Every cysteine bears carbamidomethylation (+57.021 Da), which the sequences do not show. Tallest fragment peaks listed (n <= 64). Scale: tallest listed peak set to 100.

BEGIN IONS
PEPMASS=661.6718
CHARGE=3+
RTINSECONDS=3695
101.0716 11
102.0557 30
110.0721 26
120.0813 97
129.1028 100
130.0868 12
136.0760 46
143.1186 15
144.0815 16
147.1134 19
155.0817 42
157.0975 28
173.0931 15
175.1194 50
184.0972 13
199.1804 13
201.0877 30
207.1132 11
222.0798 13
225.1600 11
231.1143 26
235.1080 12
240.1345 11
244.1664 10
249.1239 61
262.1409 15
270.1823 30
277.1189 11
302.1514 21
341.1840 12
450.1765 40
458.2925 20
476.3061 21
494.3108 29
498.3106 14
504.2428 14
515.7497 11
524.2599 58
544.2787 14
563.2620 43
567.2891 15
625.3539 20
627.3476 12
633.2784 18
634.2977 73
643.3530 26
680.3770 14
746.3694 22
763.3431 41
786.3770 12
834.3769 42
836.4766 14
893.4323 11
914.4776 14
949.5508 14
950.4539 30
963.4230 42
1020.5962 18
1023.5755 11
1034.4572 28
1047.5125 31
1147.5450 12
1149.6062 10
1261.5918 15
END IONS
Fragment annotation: 102.0557: imm. E | 110.0721: imm. H | 129.1028: a2 | 157.0975: b2 | 175.1194: y1 | 270.1823: b3 | 450.1765: y3 | 563.2620: y4 | 634.2977: y5 | 763.3431: y6 | 834.3769: y7 | 836.4766: b8 | 949.5508: b9 | 963.4230: y8 | 1020.5962: b10 | 1034.4572: y9 | 1147.5450: y10 | 1261.5918: y11
Candidate: GVLLTTHNLAEAEALCDR (prob. 0.99)
Precursor error: +2.2 ppm
Explained intensity: 40%
Cleavages seen: 12 of 17
Protein: ATP-binding cassette sub-family A member 6 (ABCA6, Q8N139)
Species: Homo sapiens

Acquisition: Taxon: Homo sapiens. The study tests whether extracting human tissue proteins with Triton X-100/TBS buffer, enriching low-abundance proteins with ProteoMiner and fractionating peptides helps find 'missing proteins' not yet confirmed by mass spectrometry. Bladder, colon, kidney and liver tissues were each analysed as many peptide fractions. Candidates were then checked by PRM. Sample details: material: liver tissue; method: LC-MS/MS, Q Exactive HF. Cleaved with trypsin. Fragmentation: HCD.